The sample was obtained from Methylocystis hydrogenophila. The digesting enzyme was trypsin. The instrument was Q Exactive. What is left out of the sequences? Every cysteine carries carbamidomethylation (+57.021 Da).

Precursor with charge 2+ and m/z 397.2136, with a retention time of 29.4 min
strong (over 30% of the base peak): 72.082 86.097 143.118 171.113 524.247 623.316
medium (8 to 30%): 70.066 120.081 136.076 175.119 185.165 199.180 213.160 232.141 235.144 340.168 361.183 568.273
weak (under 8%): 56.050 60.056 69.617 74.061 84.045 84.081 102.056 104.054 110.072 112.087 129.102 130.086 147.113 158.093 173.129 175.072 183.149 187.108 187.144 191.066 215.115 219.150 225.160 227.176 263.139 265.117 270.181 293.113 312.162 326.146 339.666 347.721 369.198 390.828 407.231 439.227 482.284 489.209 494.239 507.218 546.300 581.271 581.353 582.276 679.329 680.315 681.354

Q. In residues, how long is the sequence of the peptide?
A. Peptide length = 7 residues.

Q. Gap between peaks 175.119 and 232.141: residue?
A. It works out to 57.022, which fits glycine (G) (residue mass 57.021).

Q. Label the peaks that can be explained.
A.
- imm. V, 72.082
- imm. E-H2O, 84.045
- imm. L/I, 86.097
- imm. E, 102.056
- imm. R-NH3, 112.087
- imm. Y, 136.076
- a2, 143.118
- y1-NH3, 158.093
- b2, 171.113
- y1, 175.119
- LV-CO internal, 185.165
- LV internal, 213.160
- y2-NH3, 215.115
- y2, 232.141
- VY-CO internal, 235.144
- VY internal, 263.139
- YE-CO internal, 265.117
- b3, 270.181
- YE internal, 293.113
- y5^2, 312.162
- y3, 361.183
- y4-NH3, 507.218
- y4, 524.247
- y5, 623.316

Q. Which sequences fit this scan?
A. GLVYEGR
Confidence: 98%